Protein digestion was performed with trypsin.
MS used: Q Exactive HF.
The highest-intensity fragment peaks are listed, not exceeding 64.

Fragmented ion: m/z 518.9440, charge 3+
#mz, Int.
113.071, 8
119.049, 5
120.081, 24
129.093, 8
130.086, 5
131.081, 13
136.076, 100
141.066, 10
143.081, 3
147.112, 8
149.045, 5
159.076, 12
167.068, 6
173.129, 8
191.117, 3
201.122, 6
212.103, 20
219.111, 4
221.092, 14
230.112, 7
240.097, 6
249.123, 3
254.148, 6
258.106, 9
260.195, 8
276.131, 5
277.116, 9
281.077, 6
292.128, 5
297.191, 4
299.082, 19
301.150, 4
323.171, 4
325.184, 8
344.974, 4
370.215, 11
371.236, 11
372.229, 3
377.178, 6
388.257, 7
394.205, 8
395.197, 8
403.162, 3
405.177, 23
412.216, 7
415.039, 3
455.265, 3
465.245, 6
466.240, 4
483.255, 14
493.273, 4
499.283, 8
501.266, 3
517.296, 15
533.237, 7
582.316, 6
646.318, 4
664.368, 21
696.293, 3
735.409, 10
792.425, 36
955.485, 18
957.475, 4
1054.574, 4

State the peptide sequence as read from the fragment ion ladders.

The precursor is at m/z 518.9440, its charge is 3+, and its neutral mass is 1553.810 Da.

Take water plus a proton (19.018) as the start and read the y series from the C-terminus:
y1 147.112: +128.094 = K
y2 260.195: +113.083 = L/I
y3 388.257: +128.062 = Q
y4 517.296: +129.039 = E
y5 664.368: +147.072 = F
y6 735.409: +71.041 = A
y7 792.425: +57.016 = G
y8 955.485: +163.060 = Y
Between the last y ion and the whole peptide (MH+): 599.33 = unidentified residues

b ladder from the N-terminus, baseline proton = 1.007:
b2 159.076: +158.069 = a gap (could be A + S, or G + T, in either order)
b3 230.112: +71.036 = A
b4 301.150: +71.038 = A
b6 501.266: +200.116 = a gap (could be L/I + S, or T + V, in either order)

The complement of y 955.485 lies 99.07 from b 501.266: V

Combined: (158.069 Da)AA(200.116 Da)VYGAFEQLK. These steps give only the mass of each gap. L stands for leucine or isoleucine, which have the same mass.

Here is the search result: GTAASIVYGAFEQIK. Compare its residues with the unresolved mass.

- GT: calculated 158.069, observed 158.069
- SI: calculated 200.116, observed 200.116
The whole peptide comes to 1553.809 Da, against 1553.810 measured.

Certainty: near certain, 99%
Annotation: y1+ +K 147.112, y2+ +I 260.195, y3+ +Q 388.257, y4+ +E 517.296, y5+ +F 664.368, y6+ +A 735.409, y7+ +G 792.425, y8+ +Y 955.485, b2+ +GT 159.076, b3+ +A 230.112, b4+ +A 301.150, b6+ +SI 501.266, y1-NH3+ 130.086, y4-H2O+ 499.283, b2-H2O+ 141.066, b3-H2O+ 212.103, b6-H2O+ 483.255, b7-H2O+ 582.316, a2+ 131.081, AA internal 143.081, SI-CO internal 173.129, AF-CO internal 191.117, SI internal 201.122, AF internal 219.111, YG internal 221.092, EQ-H2O internal 240.097, FE-CO internal 249.123, EQ internal 258.106, GAF internal 276.131, FE internal 277.116, YGA internal 292.128, FEQ internal 405.177, imm F 120.081, imm Y 136.076